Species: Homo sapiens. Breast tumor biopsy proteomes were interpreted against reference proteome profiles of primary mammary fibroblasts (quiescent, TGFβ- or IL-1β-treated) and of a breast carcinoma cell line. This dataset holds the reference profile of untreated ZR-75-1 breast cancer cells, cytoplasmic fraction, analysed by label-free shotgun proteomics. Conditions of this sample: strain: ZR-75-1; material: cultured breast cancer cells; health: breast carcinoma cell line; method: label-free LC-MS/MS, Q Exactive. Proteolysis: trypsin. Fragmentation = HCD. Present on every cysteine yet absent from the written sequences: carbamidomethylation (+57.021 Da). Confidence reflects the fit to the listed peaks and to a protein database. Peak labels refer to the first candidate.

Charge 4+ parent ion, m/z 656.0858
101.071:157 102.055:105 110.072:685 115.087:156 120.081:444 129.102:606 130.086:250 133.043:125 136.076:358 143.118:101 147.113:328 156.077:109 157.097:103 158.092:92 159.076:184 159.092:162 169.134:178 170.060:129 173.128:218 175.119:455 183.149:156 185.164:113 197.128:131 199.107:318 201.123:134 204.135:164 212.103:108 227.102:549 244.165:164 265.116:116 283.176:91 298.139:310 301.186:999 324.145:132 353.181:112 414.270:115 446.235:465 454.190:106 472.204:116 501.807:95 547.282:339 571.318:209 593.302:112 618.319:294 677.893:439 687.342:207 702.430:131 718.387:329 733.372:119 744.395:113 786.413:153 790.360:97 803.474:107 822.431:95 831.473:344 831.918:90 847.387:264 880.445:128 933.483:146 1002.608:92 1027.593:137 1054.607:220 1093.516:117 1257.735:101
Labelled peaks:
y1 +R	175.119
y4 +GVD	446.235
y5 +T	547.282
y6 +A	618.319
y8 +GD	790.360
y9 +G	847.387
b5	571.318
b6 +F	718.387
b7 +L	831.473
b9 +PV	1027.593
b12^2 +HWH	744.395
y1-17	158.092
b14-18^2	822.431
a7	803.474
immonium E	102.055
immonium H	110.072
immonium F	120.081
immonium W	159.092
Top candidate: VSRVEFLPVHWHSSLGGDATGVDR
Chance of being right: 90%
Modified residues: none
Chemical formula: C116H177N35O35
Explained intensity: 34%
Cleavages seen: 11 of 23
Taxon: Homo sapiens
Precursor neutral mass: 2620.314 Da
Residues whose order the peaks leave open: V1-E5, P8-V9, H10-H12, S13-L15, G17-D18, G21-D23